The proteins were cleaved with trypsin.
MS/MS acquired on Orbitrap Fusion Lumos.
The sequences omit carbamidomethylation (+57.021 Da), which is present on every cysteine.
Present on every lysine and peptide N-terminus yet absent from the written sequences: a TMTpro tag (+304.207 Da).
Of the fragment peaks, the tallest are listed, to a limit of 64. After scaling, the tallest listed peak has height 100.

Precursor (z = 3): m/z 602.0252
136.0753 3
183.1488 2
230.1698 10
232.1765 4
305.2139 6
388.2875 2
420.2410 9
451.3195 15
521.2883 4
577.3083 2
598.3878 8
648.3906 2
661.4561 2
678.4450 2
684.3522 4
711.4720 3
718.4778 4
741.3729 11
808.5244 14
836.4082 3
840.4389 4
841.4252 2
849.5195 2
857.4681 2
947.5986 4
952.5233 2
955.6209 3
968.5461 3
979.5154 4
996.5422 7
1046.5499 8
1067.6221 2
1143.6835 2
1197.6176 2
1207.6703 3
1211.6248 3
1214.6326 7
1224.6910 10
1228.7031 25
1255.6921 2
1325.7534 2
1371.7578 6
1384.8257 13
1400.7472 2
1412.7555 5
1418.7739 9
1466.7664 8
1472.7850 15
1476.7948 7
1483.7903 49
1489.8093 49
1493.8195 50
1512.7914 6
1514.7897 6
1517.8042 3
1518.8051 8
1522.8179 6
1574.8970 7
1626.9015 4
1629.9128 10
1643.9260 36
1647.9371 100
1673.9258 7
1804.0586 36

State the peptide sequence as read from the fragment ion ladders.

The precursor at m/z 602.0252 with charge 3+ has a neutral mass of 1803.054 Da.

y ladder, read from the C-terminal end, beginning with water plus a proton (19.018):
y1 451.3195: +432.3017 = K(+304.21)
y2 598.3878: +147.0683 = F
y3 711.4720: +113.0842 = L/I
y4 808.5244: +97.0524 = P
y? 1384.8257: +576.3013 = residues left unassigned
Gap between the last y ion and the whole peptide (MH+): 419.24 = D with the terminal +304.21

Reading from the N-terminal end, the b series starts at a proton (1.007):
b1 420.2410: +419.2337 = D with the terminal +304.21
b2 521.2883: +101.0473 = T
b3 684.3522: +163.0639 = Y
b4 741.3729: +57.0207 = G
b5 840.4389: +99.0660 = V
b6 996.5422: +156.1033 = R

We match the spectrum to DTYGVRPLFK, calculated mass 1803.054 Da. Note that the steps do not separate L from I.

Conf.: 0.99
Assigned peaks:
mz,ion
136.0753,immonium Y
305.2139,whole tag
420.2410,b1
451.3195,y1
521.2883,b2
598.3878,y2
684.3522,b3
711.4720,y3
741.3729,b4
808.5244,y4
840.4389,b5
947.5986,y5-NH3
968.5461,a6
979.5154,b6-NH3
996.5422,b6
1384.8257,y9
1804.0586,precursor